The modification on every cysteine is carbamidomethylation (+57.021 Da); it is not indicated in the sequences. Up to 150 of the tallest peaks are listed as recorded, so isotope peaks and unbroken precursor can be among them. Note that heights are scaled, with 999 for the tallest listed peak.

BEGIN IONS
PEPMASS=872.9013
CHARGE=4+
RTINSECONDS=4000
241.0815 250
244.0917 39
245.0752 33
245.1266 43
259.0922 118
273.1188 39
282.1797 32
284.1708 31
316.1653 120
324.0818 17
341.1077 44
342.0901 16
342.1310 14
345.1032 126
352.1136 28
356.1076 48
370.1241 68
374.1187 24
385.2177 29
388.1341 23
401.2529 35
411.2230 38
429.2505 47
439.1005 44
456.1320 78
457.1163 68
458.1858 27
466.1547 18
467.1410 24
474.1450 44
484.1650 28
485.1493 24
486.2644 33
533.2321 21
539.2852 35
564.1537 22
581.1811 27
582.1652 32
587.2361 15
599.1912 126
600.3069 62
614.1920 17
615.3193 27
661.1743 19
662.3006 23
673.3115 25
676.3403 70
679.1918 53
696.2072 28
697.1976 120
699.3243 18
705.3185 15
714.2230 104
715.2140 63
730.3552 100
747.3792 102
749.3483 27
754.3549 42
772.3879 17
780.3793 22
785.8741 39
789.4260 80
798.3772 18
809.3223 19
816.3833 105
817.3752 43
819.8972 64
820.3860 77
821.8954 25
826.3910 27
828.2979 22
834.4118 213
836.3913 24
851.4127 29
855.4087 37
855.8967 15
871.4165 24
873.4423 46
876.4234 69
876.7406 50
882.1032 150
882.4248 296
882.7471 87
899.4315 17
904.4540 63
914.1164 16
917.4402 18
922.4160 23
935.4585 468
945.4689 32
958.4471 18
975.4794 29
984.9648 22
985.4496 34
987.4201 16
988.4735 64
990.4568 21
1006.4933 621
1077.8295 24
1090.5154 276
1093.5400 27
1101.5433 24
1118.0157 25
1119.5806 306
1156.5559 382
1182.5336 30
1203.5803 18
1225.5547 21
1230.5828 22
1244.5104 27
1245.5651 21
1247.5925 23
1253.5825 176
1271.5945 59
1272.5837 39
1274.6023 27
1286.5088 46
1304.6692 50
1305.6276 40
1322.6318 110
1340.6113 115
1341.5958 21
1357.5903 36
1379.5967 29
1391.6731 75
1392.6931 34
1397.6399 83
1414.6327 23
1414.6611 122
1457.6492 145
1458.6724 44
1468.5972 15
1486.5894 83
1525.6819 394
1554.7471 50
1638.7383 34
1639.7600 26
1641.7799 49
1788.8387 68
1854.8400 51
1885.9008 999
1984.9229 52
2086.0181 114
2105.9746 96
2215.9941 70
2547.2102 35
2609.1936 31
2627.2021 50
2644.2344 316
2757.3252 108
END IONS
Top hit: EEDEETGKEQEVTVPFAIWDPDKPEENATR
Estimated probability: 90%
Molecular formula: C150H226N38O58
Calculated monoisotopic mass: 3487.5903 Da
Precursor error: -4.1 ppm
Share of listed intensity explained: 27%
Cleavages seen: 11 of 29
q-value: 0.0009
Observed mass: 3487.576 Da
Peak annotations:
816.3833,y7+
1156.5559,y10+
1271.5945,y11+
1457.6492,y12+
785.8741,y13++
1641.7799,y14+
1788.8387,y15+
1885.9008,y16+
2086.0181,y18+
259.0922,b2+
374.1187,b3+
798.3772,y7-H2O+
1253.5825,y11-H2O+
241.0815,b2-H2O+
356.1076,b3-H2O+
485.1493,b4-H2O+
614.1920,b5-H2O+
1286.5088,b11-H2O+
316.1653,int(PFA)
429.2505,int(PFAI)
730.3552,int(PFAIWD)

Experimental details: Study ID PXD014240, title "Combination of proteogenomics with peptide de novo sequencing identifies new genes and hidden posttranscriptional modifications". Sample origin: Sordaria macrospora. Conditions of this sample: strain: R19027 (wild type); genotype: wild type; genome: PRJNA391581; material: mycelium; time: 7 days; medium: BMM liquid medium; method: trypsin digestion, pH 8. Cleaved with trypsin.